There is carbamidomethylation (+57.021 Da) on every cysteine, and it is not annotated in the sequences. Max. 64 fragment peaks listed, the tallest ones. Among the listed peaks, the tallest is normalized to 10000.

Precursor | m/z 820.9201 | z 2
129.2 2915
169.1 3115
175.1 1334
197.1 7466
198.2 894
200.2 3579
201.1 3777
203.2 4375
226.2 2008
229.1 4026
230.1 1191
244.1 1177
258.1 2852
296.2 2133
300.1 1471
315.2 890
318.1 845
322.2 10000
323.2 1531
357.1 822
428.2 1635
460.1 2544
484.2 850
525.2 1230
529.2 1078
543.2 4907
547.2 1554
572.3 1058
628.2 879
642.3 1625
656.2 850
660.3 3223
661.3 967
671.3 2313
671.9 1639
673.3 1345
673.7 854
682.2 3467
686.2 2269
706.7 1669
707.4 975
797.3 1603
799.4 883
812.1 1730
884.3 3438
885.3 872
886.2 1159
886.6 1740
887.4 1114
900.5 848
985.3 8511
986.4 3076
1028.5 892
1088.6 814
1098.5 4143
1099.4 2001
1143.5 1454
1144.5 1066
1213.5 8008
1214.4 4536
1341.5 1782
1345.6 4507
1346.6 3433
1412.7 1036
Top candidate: VPVPGYTKLPEPCPS (0.90) or VPVPGYTKLPECPPS (0.10)
The order of two neighbouring residues is in doubt.
Elemental formula: C75H117N17O22S
Theoretical neutral mass: 1639.8280 Da
Explained intensity: 23%
Bonds covered: 7 of 14
Protein's organism: Homo sapiens
Neutral mass: 1639.826 Da
Specificity: one end was not made by the enzyme
Residues the ladder does not order: V1-P2, P4-Y6, T7-K8, P10-E11, P12-C13, P14-S15
What each peak is (first sequence):
mz,ion
169.1,a2
197.1,b2
203.2,y2
296.2,b3
460.1,y4
673.3,y12++
686.2,y6
799.4,y7
812.1,p-H2O++
1028.5,y9
1345.6,y12
1346.6,y12 iso1

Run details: The sample was sourced from Homo sapiens. Pilot clinical proteomics study testing whether proteins measured in residual ThinPrep cervical cytology samples (notably MCM3 and EVPL) can discriminate women with no lesion (NILM), ASC-US and low-grade lesion or worse (≥LSIL). These runs are the label-free DDA shotgun analyses of individual patient ThinPrep samples, measured in monthly batches on two Orbitrap instruments; targeted PRM was used for quantification. Sample details: material: cervical cytology cells (ThinPrep liquid-based sample); method: Orbitrap Fusion Lumos, DDA. Digested with trypsin. Fragments were measured at unit resolution, so match them within 0.5 m/z.